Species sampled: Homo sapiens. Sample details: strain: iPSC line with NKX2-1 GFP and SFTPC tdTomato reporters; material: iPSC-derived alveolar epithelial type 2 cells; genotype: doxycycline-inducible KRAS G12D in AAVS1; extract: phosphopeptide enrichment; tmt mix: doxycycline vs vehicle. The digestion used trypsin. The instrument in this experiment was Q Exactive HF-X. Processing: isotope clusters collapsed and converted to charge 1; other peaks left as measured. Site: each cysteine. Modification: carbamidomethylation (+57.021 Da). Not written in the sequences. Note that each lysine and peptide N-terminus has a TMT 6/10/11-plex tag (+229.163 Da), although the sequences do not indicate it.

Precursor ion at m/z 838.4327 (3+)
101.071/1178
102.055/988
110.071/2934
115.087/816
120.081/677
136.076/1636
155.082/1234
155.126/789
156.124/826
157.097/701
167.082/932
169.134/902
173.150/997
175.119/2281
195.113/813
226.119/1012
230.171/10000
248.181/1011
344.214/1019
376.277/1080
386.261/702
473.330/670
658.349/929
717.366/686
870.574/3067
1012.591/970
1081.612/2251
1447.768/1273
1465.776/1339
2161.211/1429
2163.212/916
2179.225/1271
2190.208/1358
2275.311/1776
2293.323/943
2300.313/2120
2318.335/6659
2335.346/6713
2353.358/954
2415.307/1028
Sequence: NWGAVVRS(ph)PEGT(ph)PQKIR (fairly high)
Mods: phosphorylation on S8 and phosphorylation on T12 | Cleavages seen: 5 of 16 | From protein: Zinc finger C3HC-type protein 1 (ZC3HC1, Q86WB0) | Neutral mass: 2512.276 Da
Peak labels: tag ion at 230.171, y5 at 870.574, y1 at 175.119, b8-98 at 1081.612, immonium Q at 101.071, b1 at 344.214, immonium E at 102.055, b7 at 1012.591, b4 at 658.349